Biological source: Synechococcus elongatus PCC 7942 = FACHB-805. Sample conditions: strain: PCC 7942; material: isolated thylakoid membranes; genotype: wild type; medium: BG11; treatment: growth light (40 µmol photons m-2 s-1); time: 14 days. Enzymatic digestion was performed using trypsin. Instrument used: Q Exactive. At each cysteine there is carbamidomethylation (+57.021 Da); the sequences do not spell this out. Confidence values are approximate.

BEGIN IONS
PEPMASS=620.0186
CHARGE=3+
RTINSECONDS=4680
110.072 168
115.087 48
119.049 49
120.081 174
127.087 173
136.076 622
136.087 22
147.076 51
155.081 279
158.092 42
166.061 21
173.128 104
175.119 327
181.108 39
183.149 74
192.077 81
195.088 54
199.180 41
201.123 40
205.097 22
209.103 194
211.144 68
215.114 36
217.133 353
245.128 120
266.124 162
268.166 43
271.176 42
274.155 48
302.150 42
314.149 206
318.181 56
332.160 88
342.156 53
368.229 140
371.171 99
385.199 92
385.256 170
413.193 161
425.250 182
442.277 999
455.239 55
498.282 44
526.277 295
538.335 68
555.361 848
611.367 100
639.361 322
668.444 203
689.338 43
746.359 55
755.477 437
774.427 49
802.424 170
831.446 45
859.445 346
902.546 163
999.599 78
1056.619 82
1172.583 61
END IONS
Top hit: AHGFLLYGPFSILGPLR
How sure: firm
Modified residues: none
Chemical formula: C91H136N22O20
Calculated monoisotopic mass: 1857.0301 Da
Mass error: +2.1 ppm
Intensity explained: 94%
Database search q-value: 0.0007
Taxon: Synechococcus elongatus
Neutral mass: 1857.034 Da
Explained peaks: 110.072 H immonium, 120.081 F immonium, 127.087 int GP-CO, 136.076 Y immonium, 155.081 int GP, 158.092 y1-NH3, 173.128 int SI-CO, 175.119 y1, 181.108 a2, 183.149 int PL-CO, 195.088 int HG, 201.123 int SI, 205.097 int GF, 209.103 b2, 211.144 int PL, 217.133 int PF-CO, 245.128 int PF, 266.124 b3, 268.166 int LGP, 271.176 y2-NH3, 302.150 int GPF, 314.149 int PFS-H2O, 318.181 int GFL, 332.160 int PFS, 342.156 int HGF, 368.229 y3-NH3, 385.199 a4, 385.256 y3, 413.193 b4, 425.250 y4-NH3, 442.277 y4, 455.239 int HGFL, 498.282 a5, 526.277 b5, 538.335 y5-NH3, 555.361 y5, 611.367 a6, 639.361 b6, 668.444 y6, 755.477 y7, 774.427 a7, 802.424 b7, 831.446 a8, 859.445 b8, 902.546 y8, 999.599 y9, 1056.619 y10, 1172.583 b11-H2O